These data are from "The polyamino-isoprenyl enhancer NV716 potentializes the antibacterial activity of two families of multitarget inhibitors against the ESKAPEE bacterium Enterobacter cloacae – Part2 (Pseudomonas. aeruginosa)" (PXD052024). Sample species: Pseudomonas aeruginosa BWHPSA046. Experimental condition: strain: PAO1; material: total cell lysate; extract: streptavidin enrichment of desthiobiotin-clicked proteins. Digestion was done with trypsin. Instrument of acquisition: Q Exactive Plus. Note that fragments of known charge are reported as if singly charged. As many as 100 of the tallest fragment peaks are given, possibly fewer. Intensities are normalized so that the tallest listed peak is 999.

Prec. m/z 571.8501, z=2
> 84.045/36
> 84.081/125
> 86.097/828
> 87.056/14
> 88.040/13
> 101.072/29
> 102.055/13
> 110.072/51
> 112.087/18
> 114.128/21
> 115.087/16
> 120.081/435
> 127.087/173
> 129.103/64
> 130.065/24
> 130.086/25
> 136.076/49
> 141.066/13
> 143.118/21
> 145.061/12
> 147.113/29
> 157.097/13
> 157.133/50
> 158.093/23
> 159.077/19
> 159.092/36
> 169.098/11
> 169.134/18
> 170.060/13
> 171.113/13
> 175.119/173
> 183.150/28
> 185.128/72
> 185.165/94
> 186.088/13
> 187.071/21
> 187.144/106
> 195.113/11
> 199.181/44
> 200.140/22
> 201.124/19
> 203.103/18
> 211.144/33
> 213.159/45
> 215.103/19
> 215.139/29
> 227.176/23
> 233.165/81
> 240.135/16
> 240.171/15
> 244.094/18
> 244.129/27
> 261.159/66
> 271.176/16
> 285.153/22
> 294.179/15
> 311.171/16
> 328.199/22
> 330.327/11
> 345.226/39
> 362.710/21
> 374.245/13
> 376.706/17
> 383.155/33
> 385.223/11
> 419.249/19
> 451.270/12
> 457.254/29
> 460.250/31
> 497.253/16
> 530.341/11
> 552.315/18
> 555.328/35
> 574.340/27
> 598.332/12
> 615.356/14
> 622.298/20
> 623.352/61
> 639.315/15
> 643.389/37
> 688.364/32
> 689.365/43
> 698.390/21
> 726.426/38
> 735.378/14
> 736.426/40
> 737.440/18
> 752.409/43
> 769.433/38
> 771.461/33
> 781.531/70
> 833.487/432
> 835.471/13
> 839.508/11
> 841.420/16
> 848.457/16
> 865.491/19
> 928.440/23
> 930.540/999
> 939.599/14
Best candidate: VLPPLATIYR (confident)
Mods: none | Formula: C55H91N13O13 | Calculated monoisotopic mass: 1141.6859 Da | Mass error: -0.2 ppm | Species: Pseudomonas aeruginosa | Measured neutral mass: 1141.686 Da | Residues whose order the peaks leave open: V1-L2, P4-L5, I8-Y9
Assignments: 175.119 -> y1, 451.270 -> y3, 552.315 -> y4, 623.352 -> y5, 833.487 -> y7, 930.540 -> y8, 213.159 -> b2, 158.093 -> y1-NH3, 185.165 -> a2, 157.133 -> internal LA-CO, 183.150 -> internal LP-CO, 185.128 -> internal LA, 187.144 -> internal TI-CO, 195.113 -> internal PP, 211.144 -> internal LP, 215.139 -> internal TI, 86.097 -> L/I immonium, 112.087 -> R-NH3 immonium, 136.076 -> Y immonium